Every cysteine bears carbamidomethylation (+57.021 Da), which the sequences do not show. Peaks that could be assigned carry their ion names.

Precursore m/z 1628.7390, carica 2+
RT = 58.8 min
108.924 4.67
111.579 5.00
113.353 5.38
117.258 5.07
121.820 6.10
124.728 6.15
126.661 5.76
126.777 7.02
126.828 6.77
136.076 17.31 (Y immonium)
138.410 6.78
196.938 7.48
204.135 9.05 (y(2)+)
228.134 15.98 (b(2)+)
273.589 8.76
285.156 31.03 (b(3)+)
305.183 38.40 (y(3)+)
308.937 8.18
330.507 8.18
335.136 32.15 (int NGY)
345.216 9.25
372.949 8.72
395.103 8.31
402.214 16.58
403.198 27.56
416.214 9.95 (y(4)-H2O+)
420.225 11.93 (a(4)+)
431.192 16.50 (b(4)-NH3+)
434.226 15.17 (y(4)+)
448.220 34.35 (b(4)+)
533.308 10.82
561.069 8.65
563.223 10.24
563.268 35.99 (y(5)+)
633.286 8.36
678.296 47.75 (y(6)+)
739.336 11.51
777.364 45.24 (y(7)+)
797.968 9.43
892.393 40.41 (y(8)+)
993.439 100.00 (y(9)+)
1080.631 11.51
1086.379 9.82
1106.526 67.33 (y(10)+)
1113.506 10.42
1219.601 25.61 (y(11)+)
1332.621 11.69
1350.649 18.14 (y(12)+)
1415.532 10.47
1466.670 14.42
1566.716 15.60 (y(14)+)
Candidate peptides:
- LNGYIQYNYDGM[+15.9949]ELTDMLITDVDEETGK | 99%
PTMs: oxidation on M12
Formula: C140H214N32O53S2
Mass error: +4.9 ppm
Share of listed intensity explained: 68%
Bond coverage: 15 of 27
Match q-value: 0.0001
Precursor neutral mass: 3255.463 Da
Order taken from the database: L1-N2, I5-L14, T15-D16, G27-K28

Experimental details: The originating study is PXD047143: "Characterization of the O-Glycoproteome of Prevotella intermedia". Derived from Prevotella intermedia ATCC 25611 = DSM 20706. Sample conditions: strain: ATCC 25611. Digestion protease: trypsin. Tandem mass spectra were obtained on Orbitrap Fusion Lumos.